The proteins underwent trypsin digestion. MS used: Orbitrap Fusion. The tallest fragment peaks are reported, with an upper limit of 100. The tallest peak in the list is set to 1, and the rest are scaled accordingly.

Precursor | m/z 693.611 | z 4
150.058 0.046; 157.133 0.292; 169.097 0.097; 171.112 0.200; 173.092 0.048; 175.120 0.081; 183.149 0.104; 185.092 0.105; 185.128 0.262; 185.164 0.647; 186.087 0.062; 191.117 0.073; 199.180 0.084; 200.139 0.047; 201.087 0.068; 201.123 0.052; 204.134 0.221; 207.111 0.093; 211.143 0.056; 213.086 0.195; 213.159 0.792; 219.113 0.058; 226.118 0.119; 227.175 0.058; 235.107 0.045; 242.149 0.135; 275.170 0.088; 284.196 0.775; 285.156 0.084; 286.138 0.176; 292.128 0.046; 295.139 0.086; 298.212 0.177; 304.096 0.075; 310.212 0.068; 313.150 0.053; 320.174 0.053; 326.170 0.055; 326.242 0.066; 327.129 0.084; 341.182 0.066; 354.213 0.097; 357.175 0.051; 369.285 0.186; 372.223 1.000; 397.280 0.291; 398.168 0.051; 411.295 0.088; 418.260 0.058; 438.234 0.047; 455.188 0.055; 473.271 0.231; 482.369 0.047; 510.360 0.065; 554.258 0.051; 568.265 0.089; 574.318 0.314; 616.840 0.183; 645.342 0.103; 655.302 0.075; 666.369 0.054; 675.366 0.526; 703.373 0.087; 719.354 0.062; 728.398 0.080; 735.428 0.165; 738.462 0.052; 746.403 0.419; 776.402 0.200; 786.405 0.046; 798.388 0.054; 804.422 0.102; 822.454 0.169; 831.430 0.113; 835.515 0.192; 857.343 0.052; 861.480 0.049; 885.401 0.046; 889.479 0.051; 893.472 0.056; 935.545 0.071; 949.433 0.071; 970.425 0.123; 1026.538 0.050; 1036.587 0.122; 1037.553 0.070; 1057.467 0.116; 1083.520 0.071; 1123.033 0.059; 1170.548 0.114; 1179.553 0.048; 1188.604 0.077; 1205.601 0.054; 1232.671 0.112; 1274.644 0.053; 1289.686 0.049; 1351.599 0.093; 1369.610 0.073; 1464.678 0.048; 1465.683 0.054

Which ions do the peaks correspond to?
204.13: y2 +GK, 275.17: y3 +A, 372.22: y4 +P, 473.27: y5 +T, 574.32: y6 +T, 675.37: y7 +T, 746.40: y8 +A, 893.47: y9 +F, 1205.60: y13, 703.37: y15++ +IS, 213.16: b2 +VL, 284.20: b3 +A, 397.28: b4 +I, 510.36: b5 +L, 354.21: y4-H2O, 728.40: y8-H2O, 438.23: y9-H2O++, 1274.64: y14-H2O, 1123.03: y23-NH3++, 1179.55: y24-NH3++, 185.16: a2, 369.29: a4, 482.37: a5, 157.13: int(LA-CO), 169.10: int(PA), 171.11: int(LG), 173.09: int(AT), 185.09: int(SP), 185.13: int(LA), 191.12: int(FA-CO), 199.18: int(IL-CO), 201.12: int(VT), 207.11: int(SF-CO), 219.11: int(FA), 226.12: int(PAG), 227.18: int(IL), 235.11: int(SF), 286.14: int(LGD), 292.13: int(GSF), 298.21: int(LAI), 304.10: int(GDM), 313.15: int(SPAG), 411.30: int(LAIL), 455.19: int(TTDH)

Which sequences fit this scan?
VLAILGDMVTTDHISPAGSFATTTPAGK - secure

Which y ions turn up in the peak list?
y2, y3, y4, y5, y6, y7, y8, y9, y13 and y15.

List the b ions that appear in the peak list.
b2, b3, b4 and b5.

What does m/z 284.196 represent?
m/z 284.196: b3, the first 3 residues (VLA), charge 1+.